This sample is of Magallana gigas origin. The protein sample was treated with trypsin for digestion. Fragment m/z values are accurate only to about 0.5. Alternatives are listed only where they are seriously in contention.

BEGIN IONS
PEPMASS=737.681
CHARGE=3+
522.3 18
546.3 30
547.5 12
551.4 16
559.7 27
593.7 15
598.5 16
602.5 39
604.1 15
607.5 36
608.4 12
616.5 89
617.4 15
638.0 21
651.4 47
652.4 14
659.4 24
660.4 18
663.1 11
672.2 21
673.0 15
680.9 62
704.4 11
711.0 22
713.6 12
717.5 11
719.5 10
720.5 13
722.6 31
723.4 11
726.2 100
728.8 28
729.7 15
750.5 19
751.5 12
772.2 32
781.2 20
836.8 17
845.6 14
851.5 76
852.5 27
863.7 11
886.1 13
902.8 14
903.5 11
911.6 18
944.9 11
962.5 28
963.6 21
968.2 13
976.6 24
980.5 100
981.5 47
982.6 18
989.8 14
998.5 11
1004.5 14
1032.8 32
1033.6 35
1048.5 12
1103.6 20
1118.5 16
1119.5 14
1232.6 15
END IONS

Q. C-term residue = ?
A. That is lysine (K).

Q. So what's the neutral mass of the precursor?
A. Taking the proton mass 1.00728 off the m/z and then multiplying by 3 gives 2210.021 Da.

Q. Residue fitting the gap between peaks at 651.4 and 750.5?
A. Observed difference: 99.1. Matching residue: valine (V). Residue mass: 99.1.

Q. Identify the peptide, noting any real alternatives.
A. KSPSSGDESENIETVEDFIK
Posterior probability: 0.99

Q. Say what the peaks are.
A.
m/z 522.3: y4
m/z 651.4: y5 +E
m/z 750.5: y6 +V
m/z 851.5: y7 +T
m/z 980.5: y8 +E
m/z 998.5: y18²⁺
m/z 659.4: b7
m/z 1004.5: b10 +ESE
m/z 1118.5: b11 +N
m/z 559.7: b11²⁺
m/z 616.5: b12²⁺ +I
m/z 680.9: b13²⁺ +E
m/z 781.2: b15²⁺ +TV
m/z 845.6: b16²⁺ +E
m/z 976.6: b18²⁺ +DF
m/z 1032.8: b19²⁺ +I
m/z 962.5: y8-H2O
m/z 607.5: b12-H2O²⁺
m/z 722.6: b14-H2O²⁺
m/z 652.4: y5+i
m/z 751.5: y6+i
m/z 852.5: y7+i
m/z 963.6: y8-H2O+i
m/z 981.5: y8+i